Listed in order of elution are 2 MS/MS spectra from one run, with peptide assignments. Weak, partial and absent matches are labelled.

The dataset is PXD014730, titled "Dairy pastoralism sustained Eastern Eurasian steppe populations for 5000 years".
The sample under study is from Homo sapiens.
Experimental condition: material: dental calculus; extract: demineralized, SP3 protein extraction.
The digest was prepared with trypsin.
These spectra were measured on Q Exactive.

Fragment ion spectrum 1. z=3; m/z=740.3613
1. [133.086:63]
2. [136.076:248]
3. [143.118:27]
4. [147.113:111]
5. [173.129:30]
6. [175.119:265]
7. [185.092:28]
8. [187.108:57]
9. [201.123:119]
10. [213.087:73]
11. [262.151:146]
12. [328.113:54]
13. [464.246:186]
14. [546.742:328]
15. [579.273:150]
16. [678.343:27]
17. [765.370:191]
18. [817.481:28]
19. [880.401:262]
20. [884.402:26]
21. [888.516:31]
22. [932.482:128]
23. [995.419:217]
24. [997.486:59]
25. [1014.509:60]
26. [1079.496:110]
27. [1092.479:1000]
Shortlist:
1. QTEGKIQ(+0.98)N(+0.98)LLPDDSVDSTTR [tentative, 45%]
2. Q(+0.98)TEGKIQ(+0.98)NLLPDDSVDSTTR [speculative, 25%]
3. Q(+0.98)TEGKIQN(+0.98)LLPDDSVDSTTR [speculative, 10%]
4. something else [speculative, 20%]
The fragments leave the site open.
Matched peaks for the first candidate:
m/z 175.119: y1
m/z 464.246: y4
m/z 579.273: y5
m/z 678.343: y6
m/z 765.370: y7
m/z 880.401: y8
m/z 995.419: y9
m/z 1092.479: y10
m/z 546.742: y10^2
m/z 1014.509: b9
m/z 213.087: b2-NH3
m/z 884.402: b8-NH3
m/z 997.486: b9-NH3
m/z 187.108: int. SV
m/z 328.113: int. PDD

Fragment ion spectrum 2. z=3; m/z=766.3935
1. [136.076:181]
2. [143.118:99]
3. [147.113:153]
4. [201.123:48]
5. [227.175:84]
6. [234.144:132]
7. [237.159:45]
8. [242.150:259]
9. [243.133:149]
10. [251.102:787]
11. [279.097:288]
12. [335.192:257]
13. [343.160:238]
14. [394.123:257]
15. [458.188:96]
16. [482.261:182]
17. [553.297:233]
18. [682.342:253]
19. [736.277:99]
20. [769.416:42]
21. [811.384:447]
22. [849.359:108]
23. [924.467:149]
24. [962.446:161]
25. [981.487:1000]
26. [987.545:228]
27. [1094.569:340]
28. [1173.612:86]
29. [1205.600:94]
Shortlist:
1. DYN(+0.98)LNDILLQLGIEEAFTSK [good, 95%]
Matched peaks:
m/z 147.113: y1
m/z 234.144: y2
m/z 335.192: y3
m/z 482.261: y4
m/z 553.297: y5
m/z 682.342: y6
m/z 811.384: y7
m/z 924.467: y8
m/z 981.487: y9
m/z 1094.569: y10
m/z 279.097: b2
m/z 394.123: b3
m/z 736.277: b6
m/z 849.359: b7
m/z 962.446: b8
m/z 1205.600: y11-NH3
m/z 251.102: a2
m/z 227.175: int. IL
m/z 242.150: int. LQ
m/z 243.133: int. IE
m/z 343.160: int. N(+0.98)LN
m/z 458.188: int. N(+0.98)LND
m/z 136.076: immonium Y